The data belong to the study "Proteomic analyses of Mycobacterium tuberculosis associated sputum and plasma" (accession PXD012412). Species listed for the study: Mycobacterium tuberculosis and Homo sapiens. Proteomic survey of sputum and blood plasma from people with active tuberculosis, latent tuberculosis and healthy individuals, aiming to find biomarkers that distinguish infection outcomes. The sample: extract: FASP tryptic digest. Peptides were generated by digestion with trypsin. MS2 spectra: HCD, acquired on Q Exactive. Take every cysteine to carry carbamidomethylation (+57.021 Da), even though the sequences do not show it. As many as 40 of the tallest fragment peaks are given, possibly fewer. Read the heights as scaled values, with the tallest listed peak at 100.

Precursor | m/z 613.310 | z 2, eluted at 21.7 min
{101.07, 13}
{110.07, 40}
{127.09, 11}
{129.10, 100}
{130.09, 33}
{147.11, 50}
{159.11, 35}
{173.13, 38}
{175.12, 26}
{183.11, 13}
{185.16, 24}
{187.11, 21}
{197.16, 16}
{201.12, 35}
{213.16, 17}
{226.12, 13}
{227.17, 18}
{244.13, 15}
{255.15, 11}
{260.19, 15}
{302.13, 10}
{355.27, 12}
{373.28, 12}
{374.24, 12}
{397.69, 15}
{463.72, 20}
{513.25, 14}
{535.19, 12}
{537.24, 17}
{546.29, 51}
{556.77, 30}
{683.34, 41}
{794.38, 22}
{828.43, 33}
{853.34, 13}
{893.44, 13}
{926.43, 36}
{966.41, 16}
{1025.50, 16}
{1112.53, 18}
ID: ISVDQHGDNLK - confident
Formula: C51H84N16O19
Share of listed intensity explained: 71%
Backbone bonds with an ion: 8 of 10
Source protein: Keratin, type II cytoskeletal 4 (KRT4, P19013)
Taxon: Homo sapiens
Precursor neutral mass: 1224.605 Da
Order taken from the database: D4-Q5, G7-D8
Annotation: 147.11 (y(1)); 260.19 (y(2)); 374.24 (y(3)); 546.29 (y(5)); 683.34 (y(6)); 926.43 (y(8)); 463.72 (y(8)++); 1025.50 (y(9)); 513.25 (y(9)++); 1112.53 (y(10)); 556.77 (y(10)++); 201.12 (b(2)); 129.10 (y(1)-H2O); 130.09 (y(1)-NH3); 794.38 (y(7)-NH3); 397.69 (y(7)-NH3++); 183.11 (b(2)-H2O); 173.13 (a(2)); 159.11 (internal-SV-CO); 187.11 (internal-SV); 302.13 (internal-SVD); 101.07 (Imm-Q); 110.07 (Imm-H)